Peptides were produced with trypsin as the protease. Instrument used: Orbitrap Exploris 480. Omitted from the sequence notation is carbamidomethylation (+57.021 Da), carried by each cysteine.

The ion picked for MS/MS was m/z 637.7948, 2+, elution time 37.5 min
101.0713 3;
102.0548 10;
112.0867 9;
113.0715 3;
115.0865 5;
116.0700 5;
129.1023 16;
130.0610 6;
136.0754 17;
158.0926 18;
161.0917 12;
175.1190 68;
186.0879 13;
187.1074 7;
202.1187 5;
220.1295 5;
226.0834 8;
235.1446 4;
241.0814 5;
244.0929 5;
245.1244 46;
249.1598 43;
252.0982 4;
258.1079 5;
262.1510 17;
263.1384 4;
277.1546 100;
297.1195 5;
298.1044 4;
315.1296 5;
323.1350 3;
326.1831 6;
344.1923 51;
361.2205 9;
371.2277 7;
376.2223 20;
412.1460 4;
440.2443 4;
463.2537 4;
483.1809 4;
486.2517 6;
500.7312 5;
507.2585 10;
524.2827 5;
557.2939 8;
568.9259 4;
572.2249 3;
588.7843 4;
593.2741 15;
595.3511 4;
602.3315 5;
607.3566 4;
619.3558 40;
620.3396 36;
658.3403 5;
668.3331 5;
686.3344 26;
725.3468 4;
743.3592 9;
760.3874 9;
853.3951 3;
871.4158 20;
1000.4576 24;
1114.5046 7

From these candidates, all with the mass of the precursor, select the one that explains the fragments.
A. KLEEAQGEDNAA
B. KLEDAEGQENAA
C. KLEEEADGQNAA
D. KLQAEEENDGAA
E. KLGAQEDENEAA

KLEDAEGQENAA (B).

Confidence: confident, 99%
Fragment assignments: 101.0713: imm(Q), 102.0548: imm(E), 161.0917: y2, 258.1079: y3-NH3, 371.2277: b3, 486.2517: b4, 500.7312: b9 2+, 557.2939: b5, 572.2249: y6-NH3, 593.2741: b11 2+, 658.3403: a6, 668.3331: b6-H2O, 686.3344: b6, 725.3468: b7-H2O, 743.3592: b7, 853.3951: b8-H2O, 871.4158: b8, 1000.4576: b9, 1114.5046: b10